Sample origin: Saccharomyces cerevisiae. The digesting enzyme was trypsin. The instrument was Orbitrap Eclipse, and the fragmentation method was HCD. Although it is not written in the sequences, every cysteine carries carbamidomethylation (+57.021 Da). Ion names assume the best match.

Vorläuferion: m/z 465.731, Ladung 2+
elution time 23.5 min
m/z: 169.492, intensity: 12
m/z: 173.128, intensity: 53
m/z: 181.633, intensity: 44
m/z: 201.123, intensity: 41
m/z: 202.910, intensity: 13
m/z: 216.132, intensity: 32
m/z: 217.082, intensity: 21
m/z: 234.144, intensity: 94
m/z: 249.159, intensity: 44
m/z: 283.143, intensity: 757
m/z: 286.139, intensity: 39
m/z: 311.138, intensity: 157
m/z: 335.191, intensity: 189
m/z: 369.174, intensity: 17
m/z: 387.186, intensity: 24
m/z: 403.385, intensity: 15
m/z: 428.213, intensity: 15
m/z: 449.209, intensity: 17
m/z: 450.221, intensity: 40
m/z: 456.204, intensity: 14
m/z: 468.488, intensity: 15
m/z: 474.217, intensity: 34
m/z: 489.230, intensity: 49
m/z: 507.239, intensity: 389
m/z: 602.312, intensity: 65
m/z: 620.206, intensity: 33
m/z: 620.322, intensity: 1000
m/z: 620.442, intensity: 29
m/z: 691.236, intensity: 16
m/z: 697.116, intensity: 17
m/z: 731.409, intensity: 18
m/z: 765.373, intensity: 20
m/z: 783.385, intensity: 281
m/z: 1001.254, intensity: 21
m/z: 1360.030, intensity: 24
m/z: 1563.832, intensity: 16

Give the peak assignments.
y_2 +SK (234.144), y_3 +T (335.191), y_4 +D (450.221), y_5 +G (507.239), y_6 +L (620.322), y_7 +Y (783.385), b_2 +FY (311.138), y_2-H2O (216.132), y_5-H2O (489.230), y_6-H2O (602.312), y_7-H2O (765.373), a_2 (283.143), internal DT (217.082), internal LGD (286.139), internal LGDT (387.186)

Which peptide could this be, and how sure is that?
FYLGDTSK
Certainty: 99%

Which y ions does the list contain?
y2, y3, y4, y5, y6 and y7.

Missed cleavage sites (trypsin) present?
Zero missed sites.